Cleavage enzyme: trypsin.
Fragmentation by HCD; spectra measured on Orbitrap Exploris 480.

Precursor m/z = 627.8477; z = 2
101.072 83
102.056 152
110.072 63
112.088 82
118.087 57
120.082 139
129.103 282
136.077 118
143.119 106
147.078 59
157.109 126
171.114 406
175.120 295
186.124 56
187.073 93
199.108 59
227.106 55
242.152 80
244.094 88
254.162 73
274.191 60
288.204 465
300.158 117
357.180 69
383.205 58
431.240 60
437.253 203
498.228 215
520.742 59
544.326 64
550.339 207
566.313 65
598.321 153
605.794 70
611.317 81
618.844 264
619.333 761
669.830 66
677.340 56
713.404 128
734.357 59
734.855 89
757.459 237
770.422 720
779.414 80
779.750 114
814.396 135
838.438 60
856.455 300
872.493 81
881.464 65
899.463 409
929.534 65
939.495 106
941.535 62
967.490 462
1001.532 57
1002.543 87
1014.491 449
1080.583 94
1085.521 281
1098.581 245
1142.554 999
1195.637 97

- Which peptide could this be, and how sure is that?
  RPEDILNEIR, probability 0.99

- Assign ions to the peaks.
  102.056  imm(E)
112.088  imm(R-NH3)
157.109  y1-H2O
175.120  y1
254.162  b2
288.204  y2
357.180  LNE internal
383.205  b3
498.228  b4
611.317  b5
618.844  prec-H2O++
619.333  prec-NH3++
757.459  y6
838.438  b7
872.493  y7
939.495  a8
967.490  b8
1001.532  y8
1080.583  b9
1098.581  y9

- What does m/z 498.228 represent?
  Identity of m/z 498.228: b4 - the first 4 residues (RPED), charge 1+.

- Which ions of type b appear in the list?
  b2, b3, b4, b5, b7, b8 and b9.

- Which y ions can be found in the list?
  y1, y2, y6, y7, y8 and y9.

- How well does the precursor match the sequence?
  The calculated m/z comes out at 627.8437, for an error of +6.4 ppm.